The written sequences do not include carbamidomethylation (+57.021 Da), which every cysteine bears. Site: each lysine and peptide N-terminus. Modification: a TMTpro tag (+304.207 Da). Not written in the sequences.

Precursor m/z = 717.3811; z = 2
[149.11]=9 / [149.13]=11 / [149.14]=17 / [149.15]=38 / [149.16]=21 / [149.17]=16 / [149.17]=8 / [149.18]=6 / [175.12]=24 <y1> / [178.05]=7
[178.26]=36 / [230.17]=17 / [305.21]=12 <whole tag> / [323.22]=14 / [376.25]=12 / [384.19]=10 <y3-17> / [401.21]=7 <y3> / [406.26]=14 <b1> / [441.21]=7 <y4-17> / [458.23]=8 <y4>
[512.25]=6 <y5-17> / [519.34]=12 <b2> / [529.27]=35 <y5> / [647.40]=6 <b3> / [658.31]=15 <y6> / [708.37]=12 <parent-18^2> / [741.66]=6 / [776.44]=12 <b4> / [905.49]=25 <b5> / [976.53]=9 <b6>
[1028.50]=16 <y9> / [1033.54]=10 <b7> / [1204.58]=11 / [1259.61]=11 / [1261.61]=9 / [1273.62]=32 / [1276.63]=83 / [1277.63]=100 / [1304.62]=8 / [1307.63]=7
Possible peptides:
#1 TLQEEAGPER, probability 99%
Matched intensity: 33%
Cleavages seen: 8 of 9
Observed mass: 1432.748 Da
Residues the ladder does not order: P8-E9

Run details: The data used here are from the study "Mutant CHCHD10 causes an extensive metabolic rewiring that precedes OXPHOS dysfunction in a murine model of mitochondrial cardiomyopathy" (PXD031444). The sample derives from Mus musculus. Recorded for this sample: material: heart. The proteins underwent trypsin digestion. For these measurements the instrument was Orbitrap Fusion Lumos and fragmentation was done by HCD.